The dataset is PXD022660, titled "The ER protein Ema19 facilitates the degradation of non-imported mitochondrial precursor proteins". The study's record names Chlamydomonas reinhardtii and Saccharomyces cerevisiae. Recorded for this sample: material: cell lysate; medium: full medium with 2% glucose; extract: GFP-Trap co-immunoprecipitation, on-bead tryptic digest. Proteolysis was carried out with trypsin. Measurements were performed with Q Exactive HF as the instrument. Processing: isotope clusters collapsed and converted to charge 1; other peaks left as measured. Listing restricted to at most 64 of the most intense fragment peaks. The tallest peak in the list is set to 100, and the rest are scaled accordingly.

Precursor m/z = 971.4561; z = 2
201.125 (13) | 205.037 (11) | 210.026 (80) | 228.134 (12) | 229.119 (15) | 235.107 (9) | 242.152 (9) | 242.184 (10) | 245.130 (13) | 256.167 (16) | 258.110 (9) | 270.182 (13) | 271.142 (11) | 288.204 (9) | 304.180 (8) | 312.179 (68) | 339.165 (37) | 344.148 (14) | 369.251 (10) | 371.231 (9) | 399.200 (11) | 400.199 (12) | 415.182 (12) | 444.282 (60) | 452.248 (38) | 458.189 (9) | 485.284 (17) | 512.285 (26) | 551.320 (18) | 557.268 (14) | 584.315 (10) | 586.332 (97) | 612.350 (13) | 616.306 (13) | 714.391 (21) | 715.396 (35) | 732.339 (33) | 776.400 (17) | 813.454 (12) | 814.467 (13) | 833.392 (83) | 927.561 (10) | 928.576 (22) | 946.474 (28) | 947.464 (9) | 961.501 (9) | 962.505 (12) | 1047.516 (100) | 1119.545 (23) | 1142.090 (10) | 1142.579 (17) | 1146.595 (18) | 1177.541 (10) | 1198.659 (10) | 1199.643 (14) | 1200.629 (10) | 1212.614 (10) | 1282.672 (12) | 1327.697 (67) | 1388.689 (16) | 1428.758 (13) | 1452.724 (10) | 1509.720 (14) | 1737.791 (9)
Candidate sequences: {"GFSFDNQVTITGTFDHR": "very strong"}
Modifications: none; Chemical formula: C86H124N24O28; Monoisotopic mass: 1940.9017 Da; Error: -2.1 ppm; Order not shown by the fragments: G1-F2, S3-D5, N6-Q7, G12-D15, H16-R17
Identified fragments: 1047.516 [y9], 833.392 [y7], 312.179 [y2], 732.339 [y6], 946.474 [y8], 1146.595 [y10], 1388.689 [y12], 1737.791 [y15]